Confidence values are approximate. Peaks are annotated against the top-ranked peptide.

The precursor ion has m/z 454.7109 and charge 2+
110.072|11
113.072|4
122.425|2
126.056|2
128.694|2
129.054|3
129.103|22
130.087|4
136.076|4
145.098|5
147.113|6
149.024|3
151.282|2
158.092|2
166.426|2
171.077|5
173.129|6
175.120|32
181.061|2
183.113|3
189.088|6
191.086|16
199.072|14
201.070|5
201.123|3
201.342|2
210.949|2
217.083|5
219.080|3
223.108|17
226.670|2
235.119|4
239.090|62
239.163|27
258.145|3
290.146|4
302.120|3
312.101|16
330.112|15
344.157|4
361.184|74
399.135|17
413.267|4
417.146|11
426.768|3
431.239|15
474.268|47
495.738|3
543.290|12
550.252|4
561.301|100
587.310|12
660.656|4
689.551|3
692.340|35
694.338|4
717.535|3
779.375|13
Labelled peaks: y1-NH3 158.092; int SL-CO 173.129; y1 175.120; int SL-H2O 183.113; a2 189.088; int SM-CO 191.086; b2-H2O 199.072; int SM-H2O 201.070; int SL 201.123; b2 217.083; int SM 219.080; y2 290.146; b3-H2O 330.112; y3-NH3 344.157; y3 361.184; b4-H2O 417.146; y4 474.268; y5-H2O 543.290; y5 561.301; y6 692.340; y7 779.375
Best candidate: ESMSLADR
Estimated confidence: 0.99
Could also be: none
Modified residues: none; Formula: C35H61N11O15S; Monoisotopic mass: 907.4069 Da; Matched intensity: 58%; Backbone bonds with an ion: 7 of 7; From protein: 3-ketoacyl-CoA thiolase, peroxisomal (ACAA1, P09110); Location: 151-158; Precursor neutral mass: 907.407 Da

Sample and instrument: This sample is of Homo sapiens origin. Fragmentation by HCD.